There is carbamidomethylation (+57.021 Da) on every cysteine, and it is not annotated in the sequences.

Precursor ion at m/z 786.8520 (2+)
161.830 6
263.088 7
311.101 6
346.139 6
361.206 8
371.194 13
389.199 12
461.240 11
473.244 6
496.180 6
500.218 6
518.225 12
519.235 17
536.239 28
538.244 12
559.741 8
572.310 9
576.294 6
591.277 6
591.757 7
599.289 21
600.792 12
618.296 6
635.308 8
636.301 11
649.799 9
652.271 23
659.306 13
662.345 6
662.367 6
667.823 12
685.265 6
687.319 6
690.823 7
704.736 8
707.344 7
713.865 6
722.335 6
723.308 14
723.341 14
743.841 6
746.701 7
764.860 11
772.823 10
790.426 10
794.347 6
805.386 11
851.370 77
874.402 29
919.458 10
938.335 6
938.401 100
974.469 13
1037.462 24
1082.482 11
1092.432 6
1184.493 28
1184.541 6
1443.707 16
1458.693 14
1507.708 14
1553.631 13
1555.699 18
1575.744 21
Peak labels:
| m/z | ion |
|---|---|
| 652.271 | y5+ |
| 723.308 | y6+ +A |
| 794.347 | y7+ +A |
| 851.370 | y8+ +G |
| 938.401 | y9+ +S |
| 1037.462 | y10+ +V |
| 519.235 | y10++ |
| 1184.493 | y11+ +M[Oxidation] |
| 389.199 | b4+ |
| 536.239 | b5+ +M[Oxidation] |
| 635.308 | b6+ +V |
| 722.335 | b7+ +S |
| 473.244 | y4-CH4SO+ |
| 659.306 | y6-CH4SO+ |
| 874.402 | y9-CH4SO+ |
| 690.823 | y13-H2O++ |
| 371.194 | b4-H2O+ |
| 518.225 | b5-H2O+ |
| 361.206 | a4+ |
| 461.240 | int TLM[Oxidation]V |
Best match: SSTLM[Oxidation]VSGAADNTM[Oxidation]R
Chance of being right: 0.99
PTMs: oxidation on M5 and oxidation on M14
Mass error: -1.6 ppm
Explained intensity: 52%
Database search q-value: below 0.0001
Neutral mass: 1571.689 Da
Stretches of unproven order: S1-L4, D11-R15

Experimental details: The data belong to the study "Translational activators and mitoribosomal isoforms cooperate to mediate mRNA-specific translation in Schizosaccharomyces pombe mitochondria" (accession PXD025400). The sample was obtained from Schizosaccharomyces pombe 927. The proteins had been digested by trypsin. Instrument: timsTOF Pro.